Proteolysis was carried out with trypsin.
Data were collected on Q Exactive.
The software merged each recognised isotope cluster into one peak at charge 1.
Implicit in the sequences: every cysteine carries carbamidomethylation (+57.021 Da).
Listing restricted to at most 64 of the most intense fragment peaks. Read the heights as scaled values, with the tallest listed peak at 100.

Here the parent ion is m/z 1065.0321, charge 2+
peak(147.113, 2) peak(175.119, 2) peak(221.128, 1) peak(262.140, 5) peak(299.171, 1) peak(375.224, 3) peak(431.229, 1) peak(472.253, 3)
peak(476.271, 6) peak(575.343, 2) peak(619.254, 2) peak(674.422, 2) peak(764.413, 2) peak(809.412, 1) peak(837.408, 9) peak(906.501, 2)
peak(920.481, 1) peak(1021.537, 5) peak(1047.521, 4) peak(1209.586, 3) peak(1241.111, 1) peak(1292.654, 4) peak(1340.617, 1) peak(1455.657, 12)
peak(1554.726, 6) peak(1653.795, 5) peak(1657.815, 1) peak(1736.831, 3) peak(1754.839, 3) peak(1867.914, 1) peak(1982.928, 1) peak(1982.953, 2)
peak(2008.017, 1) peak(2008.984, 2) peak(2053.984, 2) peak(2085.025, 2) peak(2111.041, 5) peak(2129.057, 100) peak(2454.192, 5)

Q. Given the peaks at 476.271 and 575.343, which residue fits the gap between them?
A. The interval measures 99.072 and matches valine (V), residue mass 99.068.

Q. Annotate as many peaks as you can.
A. {"147.113": "y1", "262.140": "y2", "375.224": "y3", "476.271": "y4", "575.343": "y5", "920.481": "y8", "1292.654": "y12", "1657.815": "y15", "472.253": "b4", "837.408": "b7", "1209.586": "b11", "1455.657": "b13", "1554.726": "b14", "1653.795": "b15", "1754.839": "b16", "1867.914": "b17", "1982.953": "b18", "1736.831": "b16-H2O", "809.412": "a7", "2129.057": "parent", "619.254": "int. PAGFMD"}

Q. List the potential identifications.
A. VRTDTTYPAGFMDVVTIDK
Estimated confidence: 0.99

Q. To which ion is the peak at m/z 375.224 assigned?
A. m/z 375.224 is due to y3, that is, the last 3 residues (IDK), charge 1+.

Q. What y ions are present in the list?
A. y1, y2, y3, y4, y5, y8, y12 and y15.

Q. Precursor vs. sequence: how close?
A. Calculation gives m/z 1065.0328, hence an error of -0.7 ppm.